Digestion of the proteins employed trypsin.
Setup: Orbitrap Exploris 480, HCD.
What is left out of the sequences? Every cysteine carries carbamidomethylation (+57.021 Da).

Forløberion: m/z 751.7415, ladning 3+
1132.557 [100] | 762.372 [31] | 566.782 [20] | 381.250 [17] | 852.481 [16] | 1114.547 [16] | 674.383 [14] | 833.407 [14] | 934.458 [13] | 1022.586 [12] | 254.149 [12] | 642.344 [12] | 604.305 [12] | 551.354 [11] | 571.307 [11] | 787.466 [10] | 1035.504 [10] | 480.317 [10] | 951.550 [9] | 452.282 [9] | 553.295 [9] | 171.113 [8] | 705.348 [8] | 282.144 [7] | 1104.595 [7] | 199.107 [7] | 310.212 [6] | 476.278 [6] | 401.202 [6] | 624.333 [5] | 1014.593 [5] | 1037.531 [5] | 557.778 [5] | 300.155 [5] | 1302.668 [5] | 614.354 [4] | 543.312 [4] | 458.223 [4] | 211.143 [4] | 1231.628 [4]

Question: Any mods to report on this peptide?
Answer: Negative.

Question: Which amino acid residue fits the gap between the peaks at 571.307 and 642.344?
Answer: gap=71.037; residue=alanine (A); residue mass=71.037

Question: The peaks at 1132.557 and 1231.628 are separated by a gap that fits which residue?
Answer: The difference is 99.071, which corresponds to valine (V), residue mass 99.068.

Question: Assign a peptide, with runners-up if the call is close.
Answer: ASLEGIAPIVAVPTTAGTGSEVGR
ID confidence: very high
Next best: none

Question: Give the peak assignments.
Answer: 604.305 = y6, 705.348 = y7, 762.372 = y8, 833.407 = y9, 934.458 = y10, 1035.504 = y11, 1132.557 = y12, 566.782 = y12^2, 1231.628 = y13, 1302.668 = y14, 401.202 = b4, 458.223 = b5, 571.307 = b6, 642.344 = b7, 852.481 = b9, 951.550 = b10, 1022.586 = b11, 1114.547 = y12-H2O, 557.778 = y12-H2O^2, 254.149 = b3-H2O, 553.295 = b6-H2O, 624.333 = b7-H2O, 543.312 = a6, 614.354 = a7, 171.113 = internal GI, 199.107 = internal PT, 211.143 = internal PI, 282.144 = internal LEG-H2O, 300.155 = internal LEG, 310.212 = internal PIV, 381.250 = internal APIV, 480.317 = internal PIVAV

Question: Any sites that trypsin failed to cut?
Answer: Zero missed sites.

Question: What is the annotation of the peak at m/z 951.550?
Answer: m/z 951.550 is identified as b10, representing the first 10 residues (ASLEGIAPIV), charge 1+.